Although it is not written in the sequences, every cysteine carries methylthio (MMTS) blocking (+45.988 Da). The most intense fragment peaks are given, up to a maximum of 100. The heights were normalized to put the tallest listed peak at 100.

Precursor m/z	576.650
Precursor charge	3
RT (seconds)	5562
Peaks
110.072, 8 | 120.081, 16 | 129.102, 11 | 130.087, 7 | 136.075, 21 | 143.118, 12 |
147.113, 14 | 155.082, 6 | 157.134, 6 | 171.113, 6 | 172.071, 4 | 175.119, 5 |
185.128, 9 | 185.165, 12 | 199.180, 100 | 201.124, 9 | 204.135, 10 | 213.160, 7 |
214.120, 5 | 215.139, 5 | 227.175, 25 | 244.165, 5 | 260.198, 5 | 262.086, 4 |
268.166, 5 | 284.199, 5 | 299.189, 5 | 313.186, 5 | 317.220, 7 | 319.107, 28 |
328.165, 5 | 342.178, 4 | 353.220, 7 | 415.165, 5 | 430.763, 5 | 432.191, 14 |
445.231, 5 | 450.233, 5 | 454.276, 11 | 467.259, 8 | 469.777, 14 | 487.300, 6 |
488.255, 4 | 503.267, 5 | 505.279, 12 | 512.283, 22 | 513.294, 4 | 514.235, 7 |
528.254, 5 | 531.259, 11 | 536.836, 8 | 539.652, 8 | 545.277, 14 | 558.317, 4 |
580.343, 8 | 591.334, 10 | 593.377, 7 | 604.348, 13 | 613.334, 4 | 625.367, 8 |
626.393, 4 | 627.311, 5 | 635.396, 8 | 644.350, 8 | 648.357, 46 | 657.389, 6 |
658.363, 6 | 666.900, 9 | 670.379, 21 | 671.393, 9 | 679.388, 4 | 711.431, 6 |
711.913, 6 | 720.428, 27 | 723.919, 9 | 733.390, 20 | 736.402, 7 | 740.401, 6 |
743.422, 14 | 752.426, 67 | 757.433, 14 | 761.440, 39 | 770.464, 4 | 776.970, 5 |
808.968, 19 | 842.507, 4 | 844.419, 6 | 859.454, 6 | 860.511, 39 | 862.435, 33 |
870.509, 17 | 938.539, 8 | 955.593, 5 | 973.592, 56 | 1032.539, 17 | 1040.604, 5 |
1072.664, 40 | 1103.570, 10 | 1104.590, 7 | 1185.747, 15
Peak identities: 129.102 = y1-H2O; 130.087 = y1-NH3; 147.113 = y1; 157.134 = a2; 185.128 = b2; 260.198 = y2; 284.199 = b3; 488.255 = y8^2+; 505.279 = y4; 512.283 = b5; 604.348 = y5; 625.367 = b6; 733.390 = y6; 736.402 = b8-NH3; 844.419 = y7-H2O; 862.435 = y7; 1032.539 = y9; 1103.570 = y10
Ranking: {"LAVNNIAGIEEVNMIK": 0.99}
Mods: none | Explained intensity: 17% | Backbone bonds with an ion: 12 of 15 | Protein: Transcription factor BTF3 (Btf3l4, A0ABK0LKW9) | Position in protein: 247-262 | Organism: Rattus norvegicus
Probable second peptide in the scan: LLGNM[+15.9949]IVIVLGHHLGK (3+), giving 204.135 = y2; 227.175 = b2; 317.220 = y3; 454.276 = y4; 545.277 = b5; 591.334 = y5; 648.357 = y6; 658.363 = b6; 761.440 = y7; 860.511 = y8; 870.509 = b8; 973.592 = y9; 1072.664 = y10; 1185.747 = y11

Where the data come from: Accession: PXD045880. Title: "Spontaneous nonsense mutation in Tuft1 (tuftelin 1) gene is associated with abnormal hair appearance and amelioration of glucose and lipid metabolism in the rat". Organism(s): Rattus norvegicus. Proteolysis: trypsin. Instrument and fragmentation method: Orbitrap Exploris 480, HCD.